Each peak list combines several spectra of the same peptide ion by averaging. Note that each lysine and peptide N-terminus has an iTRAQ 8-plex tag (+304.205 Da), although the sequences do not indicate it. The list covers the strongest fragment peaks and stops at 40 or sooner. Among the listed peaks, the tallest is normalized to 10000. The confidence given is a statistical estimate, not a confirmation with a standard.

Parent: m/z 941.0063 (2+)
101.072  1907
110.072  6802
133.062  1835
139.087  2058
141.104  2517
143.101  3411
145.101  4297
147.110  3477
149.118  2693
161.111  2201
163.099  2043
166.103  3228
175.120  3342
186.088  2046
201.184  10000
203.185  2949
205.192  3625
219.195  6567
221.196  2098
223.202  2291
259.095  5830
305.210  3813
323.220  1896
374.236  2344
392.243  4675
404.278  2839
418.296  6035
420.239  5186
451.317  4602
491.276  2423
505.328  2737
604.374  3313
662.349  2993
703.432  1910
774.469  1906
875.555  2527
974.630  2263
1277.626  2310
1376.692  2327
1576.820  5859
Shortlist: {"SIVMQLQDVAESTR": "strong"}
PTMs: only the fixed ones
Elemental formula: C72[13C]7H137N22[15N]O27S
Calculated monoisotopic mass: 1879.9980 Da
Cleavages seen: 5 of 13
From protein: Vitamin B12 import ATP-binding protein BtuD (btuD, P06611)
Order not fixed by the main ion series: M4-D8, V9-T13
Annotated peaks:
101.072  1907 [imm Q]
110.072  6802 [?]
133.062  1835 [?]
139.087  2058 [?]
141.104  2517 [?]
143.101  3411 [?]
145.101  4297 [?]
147.110  3477 [?]
149.118  2693 [?]
161.111  2201 [?]
163.099  2043 [?]
166.103  3228 [?]
175.120  3342 [y1]
186.088  2046 [?]
201.184  10000 [?]
203.185  2949 [?]
205.192  3625 [?]
219.195  6567 [?]
221.196  2098 [?]
223.202  2291 [?]
259.095  5830 [?]
305.210  3813 [tag ion]
323.220  1896 [?]
374.236  2344 [?]
392.243  4675 [b1]
404.278  2839 [?]
418.296  6035 [?]
420.239  5186 [?]
451.317  4602 [?]
491.276  2423 [?]
505.328  2737 [b2]
604.374  3313 [?]
662.349  2993 [y6]
703.432  1910 [?]
774.469  1906 [?]
875.555  2527 [?]
974.630  2263 [?]
1277.626  2310 [y11]
1376.692  2327 [y12]
1576.820  5859 [?]

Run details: Source species: Escherichia coli. The method of fragmentation was HCD.